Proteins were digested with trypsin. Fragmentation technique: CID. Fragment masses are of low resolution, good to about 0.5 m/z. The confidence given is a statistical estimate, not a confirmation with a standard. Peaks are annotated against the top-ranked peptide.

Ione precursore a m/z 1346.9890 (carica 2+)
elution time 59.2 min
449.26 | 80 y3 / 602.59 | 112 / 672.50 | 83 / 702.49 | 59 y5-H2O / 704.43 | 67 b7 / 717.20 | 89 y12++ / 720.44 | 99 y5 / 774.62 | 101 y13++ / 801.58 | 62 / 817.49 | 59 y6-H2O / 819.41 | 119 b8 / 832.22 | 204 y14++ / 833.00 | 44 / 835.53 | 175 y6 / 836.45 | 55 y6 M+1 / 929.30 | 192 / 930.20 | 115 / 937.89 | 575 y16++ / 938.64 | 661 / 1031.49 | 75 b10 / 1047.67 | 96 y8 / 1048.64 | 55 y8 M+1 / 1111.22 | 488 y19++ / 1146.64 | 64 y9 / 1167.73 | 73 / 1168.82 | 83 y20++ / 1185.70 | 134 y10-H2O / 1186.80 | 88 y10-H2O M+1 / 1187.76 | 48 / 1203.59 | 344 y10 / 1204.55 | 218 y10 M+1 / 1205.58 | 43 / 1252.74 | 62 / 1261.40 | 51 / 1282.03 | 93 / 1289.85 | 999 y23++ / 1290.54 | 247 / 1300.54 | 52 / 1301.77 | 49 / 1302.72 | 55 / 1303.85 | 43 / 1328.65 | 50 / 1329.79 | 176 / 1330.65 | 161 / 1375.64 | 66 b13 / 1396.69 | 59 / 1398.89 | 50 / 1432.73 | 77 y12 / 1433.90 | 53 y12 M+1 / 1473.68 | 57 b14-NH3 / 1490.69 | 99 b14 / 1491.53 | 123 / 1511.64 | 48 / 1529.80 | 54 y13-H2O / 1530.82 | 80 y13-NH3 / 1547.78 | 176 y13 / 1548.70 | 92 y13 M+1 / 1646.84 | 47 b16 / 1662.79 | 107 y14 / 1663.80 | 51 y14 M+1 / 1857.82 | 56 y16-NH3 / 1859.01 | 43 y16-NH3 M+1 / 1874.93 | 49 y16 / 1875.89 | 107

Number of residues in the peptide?
Residues: 24.

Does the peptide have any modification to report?
Reportable modification: yes; carbamidomethylation on C7 and carbamidomethylation on C23.

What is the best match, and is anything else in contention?
DGQGDAC[Carbamidomethyl]DPDDDNDGVPDDRDNC[Carbamidomethyl]R (0.99)

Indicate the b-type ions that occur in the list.
b7, b8, b10, b13, b14 and b16.

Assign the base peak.
m/z 1289.85 is identified as y23++, representing the last 23 residues (GQGDACDPDDDNDGVPDDRDNCR), charge 2+.

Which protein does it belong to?
Thrombospondin-2 (THBS2, P35442), residues 890 to 913.